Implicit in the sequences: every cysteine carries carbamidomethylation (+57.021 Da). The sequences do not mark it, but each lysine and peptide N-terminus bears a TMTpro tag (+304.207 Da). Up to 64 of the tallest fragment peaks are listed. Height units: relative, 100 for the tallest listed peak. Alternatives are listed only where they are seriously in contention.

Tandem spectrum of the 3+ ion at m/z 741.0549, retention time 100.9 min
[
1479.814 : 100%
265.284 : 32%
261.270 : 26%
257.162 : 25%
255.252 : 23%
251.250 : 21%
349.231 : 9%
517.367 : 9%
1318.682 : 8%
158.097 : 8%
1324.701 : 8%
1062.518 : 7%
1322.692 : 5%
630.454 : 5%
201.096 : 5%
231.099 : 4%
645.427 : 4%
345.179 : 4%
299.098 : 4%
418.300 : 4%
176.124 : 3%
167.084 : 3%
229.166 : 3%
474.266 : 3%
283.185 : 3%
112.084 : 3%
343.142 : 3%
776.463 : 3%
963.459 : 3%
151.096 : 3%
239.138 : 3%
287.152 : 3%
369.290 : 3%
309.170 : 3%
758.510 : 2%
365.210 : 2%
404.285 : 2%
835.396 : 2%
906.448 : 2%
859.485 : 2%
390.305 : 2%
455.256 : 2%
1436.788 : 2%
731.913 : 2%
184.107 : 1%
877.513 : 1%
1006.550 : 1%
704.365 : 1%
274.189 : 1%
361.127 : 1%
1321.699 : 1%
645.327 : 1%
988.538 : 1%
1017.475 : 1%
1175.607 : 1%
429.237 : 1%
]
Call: VLIQANQDENFGNTTPR
ID confidence: fairly high
Precursor mass error: -1.4 ppm; From protein: Nuclear pore complex protein (Nup107, G3GY25); Location: 32-48; Organism: Cricetulus griseus; Neutral mass: 2220.143 Da; Order not fixed by the main ion series: A5-E9, N10-F11, G12-N13, T14-R17
Ions assigned: {"y4": 474.266, "y6": 645.327, "y8": 906.448, "b1": 404.285, "b2": 517.367, "b3": 630.454, "b4": 758.510, "y9-18": 1017.475}
Probable co-eluting peptide: IVQMTEAEVR [z=2] - y2 274.189, b3 645.427, b4 776.463, y7 835.396, b5 877.513, y8 963.459, b6 1006.550

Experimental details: The sample originates from Cricetulus griseus. The protein sample was treated with trypsin for digestion. Tandem mass spectra were obtained on timsTOF Pro.